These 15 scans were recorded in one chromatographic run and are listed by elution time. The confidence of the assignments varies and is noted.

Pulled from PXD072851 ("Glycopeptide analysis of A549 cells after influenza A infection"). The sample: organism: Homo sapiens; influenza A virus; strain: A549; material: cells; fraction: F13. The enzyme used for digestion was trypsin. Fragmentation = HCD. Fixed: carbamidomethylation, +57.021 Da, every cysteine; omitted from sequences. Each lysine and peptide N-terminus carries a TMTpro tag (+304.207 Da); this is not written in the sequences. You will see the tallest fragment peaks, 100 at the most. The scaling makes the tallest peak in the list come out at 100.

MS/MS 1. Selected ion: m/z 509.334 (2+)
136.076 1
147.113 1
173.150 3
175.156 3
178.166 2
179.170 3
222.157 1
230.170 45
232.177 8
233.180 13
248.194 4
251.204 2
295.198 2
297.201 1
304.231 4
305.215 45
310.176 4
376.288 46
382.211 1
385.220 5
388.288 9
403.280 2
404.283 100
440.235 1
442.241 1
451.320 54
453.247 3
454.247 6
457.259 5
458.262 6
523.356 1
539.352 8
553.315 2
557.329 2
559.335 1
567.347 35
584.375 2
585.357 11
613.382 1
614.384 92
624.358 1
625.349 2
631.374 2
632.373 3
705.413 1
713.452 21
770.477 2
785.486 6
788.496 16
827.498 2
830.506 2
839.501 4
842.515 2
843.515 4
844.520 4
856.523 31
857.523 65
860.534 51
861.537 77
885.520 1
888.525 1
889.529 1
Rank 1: no peptide assigned

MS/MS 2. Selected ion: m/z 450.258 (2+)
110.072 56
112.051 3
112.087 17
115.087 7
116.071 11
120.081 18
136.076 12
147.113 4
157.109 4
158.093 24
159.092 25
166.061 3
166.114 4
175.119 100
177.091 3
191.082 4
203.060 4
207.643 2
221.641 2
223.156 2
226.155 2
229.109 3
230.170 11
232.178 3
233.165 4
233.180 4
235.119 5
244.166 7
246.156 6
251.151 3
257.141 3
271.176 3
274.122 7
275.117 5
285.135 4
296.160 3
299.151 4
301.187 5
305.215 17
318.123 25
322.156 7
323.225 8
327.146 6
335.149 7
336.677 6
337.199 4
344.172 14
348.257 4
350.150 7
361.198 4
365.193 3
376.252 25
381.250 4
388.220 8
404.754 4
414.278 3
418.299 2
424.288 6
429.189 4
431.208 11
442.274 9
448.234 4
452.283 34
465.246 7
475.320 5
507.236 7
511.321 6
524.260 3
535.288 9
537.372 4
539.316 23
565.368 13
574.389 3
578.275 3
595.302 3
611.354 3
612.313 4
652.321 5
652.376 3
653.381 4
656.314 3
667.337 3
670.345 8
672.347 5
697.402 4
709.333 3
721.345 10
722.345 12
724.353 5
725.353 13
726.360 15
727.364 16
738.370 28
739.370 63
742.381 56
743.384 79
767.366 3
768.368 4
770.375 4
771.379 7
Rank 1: no reliable match

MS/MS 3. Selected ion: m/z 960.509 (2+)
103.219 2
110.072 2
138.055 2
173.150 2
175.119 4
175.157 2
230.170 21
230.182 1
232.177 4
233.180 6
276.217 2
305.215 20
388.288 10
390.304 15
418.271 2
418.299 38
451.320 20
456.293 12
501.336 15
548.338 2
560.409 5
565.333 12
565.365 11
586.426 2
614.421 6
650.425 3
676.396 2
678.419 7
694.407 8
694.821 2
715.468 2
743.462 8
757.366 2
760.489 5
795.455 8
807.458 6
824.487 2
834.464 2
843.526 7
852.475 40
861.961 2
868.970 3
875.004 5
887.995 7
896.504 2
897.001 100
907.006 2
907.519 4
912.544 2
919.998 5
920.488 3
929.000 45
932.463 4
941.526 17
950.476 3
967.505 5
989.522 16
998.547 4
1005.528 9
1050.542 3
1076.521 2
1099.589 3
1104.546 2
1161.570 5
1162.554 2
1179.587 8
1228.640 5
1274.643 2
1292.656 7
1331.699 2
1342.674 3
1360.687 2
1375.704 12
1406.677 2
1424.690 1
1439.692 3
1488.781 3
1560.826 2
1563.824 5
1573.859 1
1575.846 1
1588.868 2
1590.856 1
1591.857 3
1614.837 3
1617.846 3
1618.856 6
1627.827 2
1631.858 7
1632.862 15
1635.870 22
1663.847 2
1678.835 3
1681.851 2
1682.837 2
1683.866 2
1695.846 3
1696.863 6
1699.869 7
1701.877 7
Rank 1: unknown

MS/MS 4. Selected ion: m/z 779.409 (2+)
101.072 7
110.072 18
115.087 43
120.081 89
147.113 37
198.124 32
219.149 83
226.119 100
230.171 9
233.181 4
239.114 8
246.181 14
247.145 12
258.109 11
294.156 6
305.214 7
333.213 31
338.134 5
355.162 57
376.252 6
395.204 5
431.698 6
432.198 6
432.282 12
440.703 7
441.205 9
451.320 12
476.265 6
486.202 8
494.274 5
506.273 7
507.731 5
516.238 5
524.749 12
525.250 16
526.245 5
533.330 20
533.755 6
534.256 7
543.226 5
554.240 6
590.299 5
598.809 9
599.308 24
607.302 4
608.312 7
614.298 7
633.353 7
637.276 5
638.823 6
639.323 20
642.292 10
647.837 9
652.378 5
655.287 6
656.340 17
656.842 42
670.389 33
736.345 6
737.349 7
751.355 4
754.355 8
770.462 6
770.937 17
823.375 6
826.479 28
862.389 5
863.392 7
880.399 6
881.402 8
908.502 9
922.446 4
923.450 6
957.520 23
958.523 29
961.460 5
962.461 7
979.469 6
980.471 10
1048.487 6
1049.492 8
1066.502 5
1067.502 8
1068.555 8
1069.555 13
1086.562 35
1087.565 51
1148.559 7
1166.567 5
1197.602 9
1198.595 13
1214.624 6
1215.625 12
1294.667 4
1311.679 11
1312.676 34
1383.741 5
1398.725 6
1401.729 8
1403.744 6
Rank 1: unidentified

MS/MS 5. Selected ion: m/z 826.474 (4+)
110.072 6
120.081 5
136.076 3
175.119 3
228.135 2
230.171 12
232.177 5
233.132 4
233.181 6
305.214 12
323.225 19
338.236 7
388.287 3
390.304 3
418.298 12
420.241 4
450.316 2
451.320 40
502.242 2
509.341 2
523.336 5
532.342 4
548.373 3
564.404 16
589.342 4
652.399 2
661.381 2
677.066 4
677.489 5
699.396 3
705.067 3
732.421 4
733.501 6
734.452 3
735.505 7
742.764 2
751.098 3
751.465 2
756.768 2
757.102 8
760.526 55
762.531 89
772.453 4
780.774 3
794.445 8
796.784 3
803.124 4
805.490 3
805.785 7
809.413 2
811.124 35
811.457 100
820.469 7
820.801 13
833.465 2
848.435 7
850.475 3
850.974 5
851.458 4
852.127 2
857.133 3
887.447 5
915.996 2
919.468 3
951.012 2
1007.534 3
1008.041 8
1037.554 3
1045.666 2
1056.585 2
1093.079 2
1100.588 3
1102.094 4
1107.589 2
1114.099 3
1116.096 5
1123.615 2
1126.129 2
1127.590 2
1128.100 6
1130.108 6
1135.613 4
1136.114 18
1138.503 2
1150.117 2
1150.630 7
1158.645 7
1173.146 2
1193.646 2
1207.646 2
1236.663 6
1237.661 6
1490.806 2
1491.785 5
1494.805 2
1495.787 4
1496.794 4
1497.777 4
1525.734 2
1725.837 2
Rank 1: no peptide assigned

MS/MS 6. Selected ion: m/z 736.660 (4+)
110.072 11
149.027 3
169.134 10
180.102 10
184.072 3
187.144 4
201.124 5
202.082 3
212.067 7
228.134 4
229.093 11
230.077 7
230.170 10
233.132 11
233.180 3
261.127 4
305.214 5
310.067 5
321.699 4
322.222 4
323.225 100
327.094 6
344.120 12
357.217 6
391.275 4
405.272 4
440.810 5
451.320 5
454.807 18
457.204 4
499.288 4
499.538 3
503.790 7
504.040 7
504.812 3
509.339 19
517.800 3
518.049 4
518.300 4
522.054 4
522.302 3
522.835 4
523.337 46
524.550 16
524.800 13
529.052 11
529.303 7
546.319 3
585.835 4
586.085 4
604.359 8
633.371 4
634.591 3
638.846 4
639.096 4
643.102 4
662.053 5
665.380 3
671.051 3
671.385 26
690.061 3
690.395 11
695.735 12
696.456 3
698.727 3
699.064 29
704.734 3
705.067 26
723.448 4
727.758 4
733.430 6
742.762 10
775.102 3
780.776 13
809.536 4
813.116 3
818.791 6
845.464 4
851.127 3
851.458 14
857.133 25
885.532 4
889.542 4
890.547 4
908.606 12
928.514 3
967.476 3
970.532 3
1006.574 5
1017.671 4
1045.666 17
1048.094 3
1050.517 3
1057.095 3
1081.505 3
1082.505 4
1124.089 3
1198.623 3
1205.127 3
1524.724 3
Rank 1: unidentified

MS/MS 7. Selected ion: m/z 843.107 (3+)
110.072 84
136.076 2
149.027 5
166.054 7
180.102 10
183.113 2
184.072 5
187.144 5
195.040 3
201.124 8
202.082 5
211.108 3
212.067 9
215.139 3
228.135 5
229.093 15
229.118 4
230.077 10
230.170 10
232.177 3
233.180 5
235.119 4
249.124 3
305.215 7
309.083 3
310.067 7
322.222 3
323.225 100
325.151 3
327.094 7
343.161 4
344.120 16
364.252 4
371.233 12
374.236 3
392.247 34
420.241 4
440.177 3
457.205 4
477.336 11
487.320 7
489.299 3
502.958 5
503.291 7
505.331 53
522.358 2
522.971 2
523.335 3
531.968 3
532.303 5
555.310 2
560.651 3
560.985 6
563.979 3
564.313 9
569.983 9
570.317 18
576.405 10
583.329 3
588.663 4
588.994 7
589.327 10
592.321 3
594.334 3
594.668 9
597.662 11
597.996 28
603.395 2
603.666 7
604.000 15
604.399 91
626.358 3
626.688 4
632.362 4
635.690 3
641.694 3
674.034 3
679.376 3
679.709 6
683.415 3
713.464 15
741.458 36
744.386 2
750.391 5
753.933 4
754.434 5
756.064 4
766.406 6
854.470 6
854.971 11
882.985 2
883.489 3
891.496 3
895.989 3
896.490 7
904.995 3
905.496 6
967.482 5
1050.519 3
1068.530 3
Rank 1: unassigned

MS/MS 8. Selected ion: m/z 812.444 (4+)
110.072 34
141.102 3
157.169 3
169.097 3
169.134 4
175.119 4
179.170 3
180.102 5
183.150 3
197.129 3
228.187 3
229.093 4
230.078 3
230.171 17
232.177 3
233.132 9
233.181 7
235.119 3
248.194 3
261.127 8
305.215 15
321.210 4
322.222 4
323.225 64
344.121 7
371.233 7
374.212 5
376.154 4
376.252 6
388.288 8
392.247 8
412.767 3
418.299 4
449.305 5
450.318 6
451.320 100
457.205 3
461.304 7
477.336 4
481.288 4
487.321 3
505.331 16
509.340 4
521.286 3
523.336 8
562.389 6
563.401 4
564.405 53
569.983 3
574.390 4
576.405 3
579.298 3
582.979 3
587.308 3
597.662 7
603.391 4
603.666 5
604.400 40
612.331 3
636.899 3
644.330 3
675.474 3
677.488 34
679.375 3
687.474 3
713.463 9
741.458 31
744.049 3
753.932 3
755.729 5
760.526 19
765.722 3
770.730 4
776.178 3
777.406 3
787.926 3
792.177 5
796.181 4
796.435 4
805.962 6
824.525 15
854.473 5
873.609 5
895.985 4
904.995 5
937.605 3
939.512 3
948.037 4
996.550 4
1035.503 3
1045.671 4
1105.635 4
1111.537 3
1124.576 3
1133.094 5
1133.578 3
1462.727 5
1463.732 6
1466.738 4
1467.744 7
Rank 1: unassigned

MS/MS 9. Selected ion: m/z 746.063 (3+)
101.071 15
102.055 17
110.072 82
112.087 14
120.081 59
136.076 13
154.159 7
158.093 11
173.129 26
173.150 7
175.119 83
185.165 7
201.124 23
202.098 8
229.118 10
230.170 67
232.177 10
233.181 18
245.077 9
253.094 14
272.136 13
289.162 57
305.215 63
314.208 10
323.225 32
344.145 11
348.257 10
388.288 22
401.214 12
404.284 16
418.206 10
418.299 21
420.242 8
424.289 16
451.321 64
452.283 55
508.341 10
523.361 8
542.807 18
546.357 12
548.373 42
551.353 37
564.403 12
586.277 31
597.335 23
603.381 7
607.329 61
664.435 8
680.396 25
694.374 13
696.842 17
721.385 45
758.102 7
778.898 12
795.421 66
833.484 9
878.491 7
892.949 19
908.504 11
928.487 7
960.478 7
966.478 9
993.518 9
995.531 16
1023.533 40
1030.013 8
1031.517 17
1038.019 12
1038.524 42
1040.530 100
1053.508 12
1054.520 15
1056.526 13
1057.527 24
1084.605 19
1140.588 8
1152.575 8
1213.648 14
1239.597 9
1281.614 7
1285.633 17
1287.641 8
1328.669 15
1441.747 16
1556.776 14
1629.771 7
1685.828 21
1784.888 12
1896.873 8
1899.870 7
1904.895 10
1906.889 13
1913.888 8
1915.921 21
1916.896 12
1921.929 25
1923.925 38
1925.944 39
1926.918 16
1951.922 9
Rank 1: unassigned

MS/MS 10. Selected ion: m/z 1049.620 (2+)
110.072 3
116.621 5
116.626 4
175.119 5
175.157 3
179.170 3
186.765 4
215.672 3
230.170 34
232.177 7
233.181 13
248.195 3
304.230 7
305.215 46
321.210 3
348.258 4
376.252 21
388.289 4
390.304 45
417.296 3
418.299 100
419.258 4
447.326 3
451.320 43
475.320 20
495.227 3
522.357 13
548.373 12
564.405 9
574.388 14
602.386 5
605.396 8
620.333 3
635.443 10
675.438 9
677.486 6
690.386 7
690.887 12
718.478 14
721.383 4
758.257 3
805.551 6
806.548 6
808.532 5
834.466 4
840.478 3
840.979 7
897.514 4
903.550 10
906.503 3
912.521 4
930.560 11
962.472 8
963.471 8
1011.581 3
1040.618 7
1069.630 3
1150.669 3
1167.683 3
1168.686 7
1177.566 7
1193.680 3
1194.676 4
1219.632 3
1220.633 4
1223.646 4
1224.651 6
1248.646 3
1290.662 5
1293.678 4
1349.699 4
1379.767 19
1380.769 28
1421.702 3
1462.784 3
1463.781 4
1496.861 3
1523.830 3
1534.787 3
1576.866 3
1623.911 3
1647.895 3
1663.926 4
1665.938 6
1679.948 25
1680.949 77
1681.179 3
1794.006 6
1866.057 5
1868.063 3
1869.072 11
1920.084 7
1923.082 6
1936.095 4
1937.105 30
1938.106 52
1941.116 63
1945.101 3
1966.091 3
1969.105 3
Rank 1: none found

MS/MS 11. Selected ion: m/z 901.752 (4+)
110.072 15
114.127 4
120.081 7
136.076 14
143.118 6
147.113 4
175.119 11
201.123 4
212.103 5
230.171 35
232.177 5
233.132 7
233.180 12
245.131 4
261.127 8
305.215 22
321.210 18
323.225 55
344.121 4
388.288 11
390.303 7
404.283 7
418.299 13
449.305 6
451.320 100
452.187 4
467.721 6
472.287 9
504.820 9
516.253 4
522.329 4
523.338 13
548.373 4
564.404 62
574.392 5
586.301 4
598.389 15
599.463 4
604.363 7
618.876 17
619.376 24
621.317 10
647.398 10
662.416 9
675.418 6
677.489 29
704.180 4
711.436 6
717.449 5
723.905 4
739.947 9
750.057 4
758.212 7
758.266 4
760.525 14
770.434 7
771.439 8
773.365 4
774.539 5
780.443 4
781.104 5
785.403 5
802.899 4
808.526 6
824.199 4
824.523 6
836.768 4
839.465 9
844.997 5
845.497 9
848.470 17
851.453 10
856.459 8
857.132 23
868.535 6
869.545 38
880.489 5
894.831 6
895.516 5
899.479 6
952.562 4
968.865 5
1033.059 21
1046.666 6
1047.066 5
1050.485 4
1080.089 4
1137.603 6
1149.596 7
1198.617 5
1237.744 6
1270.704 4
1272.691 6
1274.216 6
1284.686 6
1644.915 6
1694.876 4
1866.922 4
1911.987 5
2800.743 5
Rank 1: no peptide assigned

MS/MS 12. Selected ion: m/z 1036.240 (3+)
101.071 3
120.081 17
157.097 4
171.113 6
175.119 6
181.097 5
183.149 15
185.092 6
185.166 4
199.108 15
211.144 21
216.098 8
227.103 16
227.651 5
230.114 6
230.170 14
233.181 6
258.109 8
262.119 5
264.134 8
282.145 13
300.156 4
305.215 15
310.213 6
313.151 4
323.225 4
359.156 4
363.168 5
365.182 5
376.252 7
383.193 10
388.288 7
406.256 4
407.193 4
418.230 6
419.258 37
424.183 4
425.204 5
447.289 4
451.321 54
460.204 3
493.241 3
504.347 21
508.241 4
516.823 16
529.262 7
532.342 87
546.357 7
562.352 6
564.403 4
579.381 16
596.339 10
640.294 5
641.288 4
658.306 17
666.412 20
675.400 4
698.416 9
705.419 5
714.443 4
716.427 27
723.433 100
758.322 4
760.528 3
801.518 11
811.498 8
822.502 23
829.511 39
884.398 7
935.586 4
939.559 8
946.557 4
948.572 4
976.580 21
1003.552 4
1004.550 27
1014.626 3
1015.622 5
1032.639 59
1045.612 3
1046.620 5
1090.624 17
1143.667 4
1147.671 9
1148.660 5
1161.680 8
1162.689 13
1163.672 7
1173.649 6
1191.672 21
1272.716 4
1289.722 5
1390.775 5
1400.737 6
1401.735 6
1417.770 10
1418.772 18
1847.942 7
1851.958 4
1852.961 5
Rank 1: NIPSIFNTPEPTTTQEPLVGSQK
Confidence: 99%
Intensity explained: 75%; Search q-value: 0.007; Protein match: HMG box transcription factor BBX (BBX, Q8WY36); Protein positions: 802-824; Species: Homo sapiens
Assignments:
451.32 → y1
579.38 → y2
666.41 → y3
723.43 → y4
822.50 → y5
935.59 → y6
1032.64 → y7
516.82 → y7^2
1161.68 → y8
419.26 → b1
532.34 → b2
716.43 → b4
829.51 → b5
976.58 → b6
1090.62 → b7
1191.67 → b8
1417.77 → b10
562.35 → y2-17
705.42 → y4-18
1014.63 → y7-18
1015.62 → y7-17
1143.67 → y8-18
1272.72 → y9-17
698.42 → b4-18
811.50 → b5-18
1400.74 → b10-17
504.35 → a2
801.52 → a5
1163.67 → a8
157.10 → int(VG)
171.11 → int(TP-28)
181.10 → int(TP-18)
183.15 → int(IP-28)
185.09 → int(PS)
199.11 → int(TP)
211.14 → int(IP)
216.10 → int(NT)
227.10 → int(PE)
230.11 → int(TQ)
258.11 → int(QE)
262.12 → int(FN)
282.15 → int(PTT-18)
300.16 → int(PTT)
310.21 → int(PLV)
313.15 → int(NTP)
359.16 → int(TQE)
363.17 → int(FNT)
425.20 → int(TPEP)
460.20 → int(TTQE)
529.26 → int(PTTTQ)
658.31 → int(PTTTQE)
101.07 → imm. Q
120.08 → imm. F
305.22 → cleaved tag
1401.74 → b10-17 M+1

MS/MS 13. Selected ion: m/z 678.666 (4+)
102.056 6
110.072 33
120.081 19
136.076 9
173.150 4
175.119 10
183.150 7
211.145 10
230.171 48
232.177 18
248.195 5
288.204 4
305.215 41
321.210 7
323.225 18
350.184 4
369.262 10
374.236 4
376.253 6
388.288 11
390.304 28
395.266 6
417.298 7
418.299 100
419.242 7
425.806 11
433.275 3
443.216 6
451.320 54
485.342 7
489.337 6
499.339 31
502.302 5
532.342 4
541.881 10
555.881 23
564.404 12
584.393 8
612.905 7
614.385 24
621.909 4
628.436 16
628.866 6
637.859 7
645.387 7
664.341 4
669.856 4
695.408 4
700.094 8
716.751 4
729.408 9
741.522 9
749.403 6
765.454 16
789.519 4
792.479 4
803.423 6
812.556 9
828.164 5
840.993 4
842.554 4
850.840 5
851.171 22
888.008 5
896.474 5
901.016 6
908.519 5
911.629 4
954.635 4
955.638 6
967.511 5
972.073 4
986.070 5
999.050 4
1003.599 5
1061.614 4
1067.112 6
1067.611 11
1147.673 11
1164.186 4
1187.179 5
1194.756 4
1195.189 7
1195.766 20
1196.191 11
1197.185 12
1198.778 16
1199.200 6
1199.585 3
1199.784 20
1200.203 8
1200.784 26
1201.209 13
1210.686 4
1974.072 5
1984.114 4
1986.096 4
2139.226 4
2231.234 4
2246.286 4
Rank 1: none found

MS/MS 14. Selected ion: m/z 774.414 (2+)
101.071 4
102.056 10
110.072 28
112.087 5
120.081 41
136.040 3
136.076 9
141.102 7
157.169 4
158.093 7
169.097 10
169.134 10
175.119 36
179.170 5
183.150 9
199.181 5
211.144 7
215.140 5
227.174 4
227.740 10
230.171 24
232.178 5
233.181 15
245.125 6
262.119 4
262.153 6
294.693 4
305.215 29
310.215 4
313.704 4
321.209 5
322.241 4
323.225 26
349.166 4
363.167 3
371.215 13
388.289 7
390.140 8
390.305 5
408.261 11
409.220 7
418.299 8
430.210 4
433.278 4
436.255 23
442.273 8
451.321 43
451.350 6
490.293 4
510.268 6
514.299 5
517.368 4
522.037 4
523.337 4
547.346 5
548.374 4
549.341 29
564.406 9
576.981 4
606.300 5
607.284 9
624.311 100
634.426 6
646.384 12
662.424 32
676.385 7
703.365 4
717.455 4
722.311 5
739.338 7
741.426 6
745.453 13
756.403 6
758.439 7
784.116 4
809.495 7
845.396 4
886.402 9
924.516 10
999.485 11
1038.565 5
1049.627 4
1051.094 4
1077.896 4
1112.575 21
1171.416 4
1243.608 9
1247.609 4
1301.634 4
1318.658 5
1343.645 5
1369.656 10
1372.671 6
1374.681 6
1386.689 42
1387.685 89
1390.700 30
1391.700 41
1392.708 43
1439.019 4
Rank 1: no reliable match

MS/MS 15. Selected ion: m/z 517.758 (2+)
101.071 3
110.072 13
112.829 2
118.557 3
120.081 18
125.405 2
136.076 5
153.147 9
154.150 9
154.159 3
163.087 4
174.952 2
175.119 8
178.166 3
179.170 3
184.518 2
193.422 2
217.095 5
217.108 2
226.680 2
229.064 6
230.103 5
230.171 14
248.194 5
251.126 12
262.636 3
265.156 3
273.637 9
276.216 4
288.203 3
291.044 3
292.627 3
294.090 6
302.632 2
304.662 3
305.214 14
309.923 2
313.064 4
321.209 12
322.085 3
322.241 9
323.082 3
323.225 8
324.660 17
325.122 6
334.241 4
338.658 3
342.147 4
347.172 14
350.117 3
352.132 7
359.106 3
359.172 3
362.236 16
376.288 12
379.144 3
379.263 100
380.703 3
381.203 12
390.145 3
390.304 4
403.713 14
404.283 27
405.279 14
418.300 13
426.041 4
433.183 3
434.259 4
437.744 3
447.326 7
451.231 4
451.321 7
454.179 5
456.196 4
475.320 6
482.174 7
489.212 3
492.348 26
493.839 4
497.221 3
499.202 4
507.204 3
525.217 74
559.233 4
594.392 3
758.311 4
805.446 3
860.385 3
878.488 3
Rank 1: no reliable match